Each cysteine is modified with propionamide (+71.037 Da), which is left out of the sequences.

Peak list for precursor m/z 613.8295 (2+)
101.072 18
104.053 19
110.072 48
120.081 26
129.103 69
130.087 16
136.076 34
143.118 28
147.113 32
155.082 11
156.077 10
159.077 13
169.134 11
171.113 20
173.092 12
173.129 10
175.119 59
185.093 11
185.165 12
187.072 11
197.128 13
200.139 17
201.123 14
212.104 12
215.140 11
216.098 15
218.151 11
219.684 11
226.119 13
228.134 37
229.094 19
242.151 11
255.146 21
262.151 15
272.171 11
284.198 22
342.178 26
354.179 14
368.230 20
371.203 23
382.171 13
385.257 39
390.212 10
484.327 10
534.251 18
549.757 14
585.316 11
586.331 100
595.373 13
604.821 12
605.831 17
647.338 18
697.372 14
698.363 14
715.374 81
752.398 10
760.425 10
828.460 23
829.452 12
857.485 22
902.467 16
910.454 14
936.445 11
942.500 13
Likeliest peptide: GLNNIEPVQSR (almost certain)
Precursor error: +2.4 ppm; Matched intensity: 32%; Bonds covered: 9 of 10; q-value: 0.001; Order not shown by the fragments: P7-V8
What each peak is:
101.072 18 Imm-Q
104.053 19 ?
110.072 48 ?
120.081 26 ?
129.103 69 ?
130.087 16 ?
136.076 34 ?
143.118 28 a(2)
147.113 32 ?
155.082 11 ?
156.077 10 ?
159.077 13 ?
169.134 11 ?
171.113 20 b(2)
173.092 12 ?
173.129 10 ?
175.119 59 y(1)
185.093 11 ?
185.165 12 ?
187.072 11 ?
197.128 13 ?
200.139 17 ?
201.123 14 ?
212.104 12 ?
215.140 11 ?
216.098 15 ?
218.151 11 ?
219.684 11 ?
226.119 13 ?
228.134 37 ?
229.094 19 ?
242.151 11 ?
255.146 21 ?
262.151 15 y(2)
272.171 11 ?
284.198 22 ?
342.178 26 internal LNN
354.179 14 ?
368.230 20 ?
371.203 23 ?
382.171 13 b(4)-17
385.257 39 ?
390.212 10 y(3)
484.327 10 ?
534.251 18 ?
549.757 14 ?
585.316 11 y(10)^2
586.331 100 y(5)
595.373 13 ?
604.821 12 p-18^2
605.831 17 ?
647.338 18 ?
697.372 14 ?
698.363 14 ?
715.374 81 y(6)
752.398 10 ?
760.425 10 ?
828.460 23 y(7)
829.452 12 ?
857.485 22 ?
902.467 16 ?
910.454 14 ?
936.445 11 ?
942.500 13 y(8)

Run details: Proteins were subjected to digestion with trypsin. MS instrument: Q Exactive.